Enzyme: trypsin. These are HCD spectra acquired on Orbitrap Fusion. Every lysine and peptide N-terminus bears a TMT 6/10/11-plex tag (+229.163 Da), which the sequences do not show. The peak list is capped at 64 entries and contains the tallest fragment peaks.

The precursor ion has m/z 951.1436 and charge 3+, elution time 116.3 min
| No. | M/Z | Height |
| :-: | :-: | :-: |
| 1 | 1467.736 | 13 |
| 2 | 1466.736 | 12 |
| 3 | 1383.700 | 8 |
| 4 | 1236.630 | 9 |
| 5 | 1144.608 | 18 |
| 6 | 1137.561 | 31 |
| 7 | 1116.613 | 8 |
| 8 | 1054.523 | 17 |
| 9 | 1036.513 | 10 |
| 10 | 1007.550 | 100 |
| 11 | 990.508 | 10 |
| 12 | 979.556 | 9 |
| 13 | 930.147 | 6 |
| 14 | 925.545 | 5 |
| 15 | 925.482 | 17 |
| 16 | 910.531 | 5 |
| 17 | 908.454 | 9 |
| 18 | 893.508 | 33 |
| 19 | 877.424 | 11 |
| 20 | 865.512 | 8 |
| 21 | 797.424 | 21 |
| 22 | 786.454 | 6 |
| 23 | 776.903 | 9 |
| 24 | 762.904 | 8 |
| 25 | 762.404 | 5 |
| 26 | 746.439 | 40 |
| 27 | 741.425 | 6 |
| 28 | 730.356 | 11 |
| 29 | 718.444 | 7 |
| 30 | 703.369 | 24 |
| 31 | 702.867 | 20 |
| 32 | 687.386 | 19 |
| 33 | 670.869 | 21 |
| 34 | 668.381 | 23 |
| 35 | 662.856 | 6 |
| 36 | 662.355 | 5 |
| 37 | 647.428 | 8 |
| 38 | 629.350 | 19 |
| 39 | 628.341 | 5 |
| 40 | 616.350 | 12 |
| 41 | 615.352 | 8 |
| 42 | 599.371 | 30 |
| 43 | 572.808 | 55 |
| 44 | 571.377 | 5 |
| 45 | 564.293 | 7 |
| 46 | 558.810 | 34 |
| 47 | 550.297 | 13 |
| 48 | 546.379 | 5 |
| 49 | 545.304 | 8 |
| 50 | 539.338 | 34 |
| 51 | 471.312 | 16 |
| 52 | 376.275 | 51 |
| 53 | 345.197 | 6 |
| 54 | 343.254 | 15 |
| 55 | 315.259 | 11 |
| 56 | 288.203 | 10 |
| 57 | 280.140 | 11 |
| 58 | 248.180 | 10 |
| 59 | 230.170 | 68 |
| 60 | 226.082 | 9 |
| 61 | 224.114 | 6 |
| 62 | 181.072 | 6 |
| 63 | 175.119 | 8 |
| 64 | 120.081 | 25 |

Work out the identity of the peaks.
1007.550 [b6] | 230.170 [tag ion] | 572.808 [b7(2+)] | 376.275 [y1] | 746.439 [b4] | 539.338 [y2] | 893.508 [b5] | 1137.561 [y7-CH4SO] | 599.371 [b3] | 120.081 [immonium F] | 703.369 [b9(2+) isotope] | 668.381 [y3] | 797.424 [y4] | 702.867 [b9(2+)] | 629.350 [b8(2+)] | 1144.608 [b7] | 1054.523 [y6] | 925.482 [y5] | 471.312 [b2] | 343.254 [b1] | 315.259 [a1] | 1036.513 [y6-H2O] | 908.454 [y5-NH3] | 979.556 [a6] | 1236.630 [y8-CH4SO] | 1116.613 [a7] | 865.512 [a5] | 1383.700 [y9-CH4SO] | 718.444 [a4] | 564.293 [b7-NH3(2+)] | 571.377 [a3]

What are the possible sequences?
LQQFFNHIM(ox)FVM(ox)EQEEYK (confident, 99%)

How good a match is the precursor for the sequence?
The calculated m/z is 951.1448, so the error is -1.3 ppm.